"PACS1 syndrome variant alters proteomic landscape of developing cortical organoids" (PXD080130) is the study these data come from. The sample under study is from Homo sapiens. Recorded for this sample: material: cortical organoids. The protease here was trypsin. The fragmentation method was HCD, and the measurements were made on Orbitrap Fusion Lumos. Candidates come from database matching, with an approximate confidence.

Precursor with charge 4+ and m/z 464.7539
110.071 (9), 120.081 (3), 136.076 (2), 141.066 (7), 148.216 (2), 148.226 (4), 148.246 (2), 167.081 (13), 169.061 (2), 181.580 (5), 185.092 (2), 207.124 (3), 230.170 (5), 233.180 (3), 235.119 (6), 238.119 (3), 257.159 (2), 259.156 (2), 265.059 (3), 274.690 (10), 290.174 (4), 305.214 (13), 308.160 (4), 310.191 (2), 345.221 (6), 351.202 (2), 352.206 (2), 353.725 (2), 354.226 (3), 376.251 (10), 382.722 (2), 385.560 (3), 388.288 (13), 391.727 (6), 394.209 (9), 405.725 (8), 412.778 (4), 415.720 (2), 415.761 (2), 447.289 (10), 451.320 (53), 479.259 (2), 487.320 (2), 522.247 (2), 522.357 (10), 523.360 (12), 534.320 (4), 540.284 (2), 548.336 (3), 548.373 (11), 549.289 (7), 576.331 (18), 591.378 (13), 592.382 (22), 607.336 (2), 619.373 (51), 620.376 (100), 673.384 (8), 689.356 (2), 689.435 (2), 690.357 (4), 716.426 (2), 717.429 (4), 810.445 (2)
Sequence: (tmtpro)-AAEPHFGT(ph)LPK(tmtpro)
Reliability: very strong
Alternative assignments: none in contention
Modifications: a TMTpro tag on the N-terminus, phosphorylation on T8 and a TMTpro tag on K11
Chemical formula: C70[13C]14H133N16[15N]4O24P
Share of listed intensity explained: 32%
Bond coverage: 8 of 10
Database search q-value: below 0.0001
From protein: Kinase suppressor of Ras 1 (KSR1, Q8IVT5)
Position in protein: 418-428
Stretches of unproven order: G7-L9
Peak annotations: 451.32 -> y1, 548.37 -> y2, 274.69 -> y2^2, 376.25 -> b1, 447.29 -> b2, 576.33 -> b3, 673.38 -> b4, 810.45 -> b5, 405.73 -> b5^2, 479.26 -> b6^2, 549.29 -> b8-98^2, 548.34 -> a3, 110.07 -> H immonium, 120.08 -> F immonium, 305.21 -> cleaved tag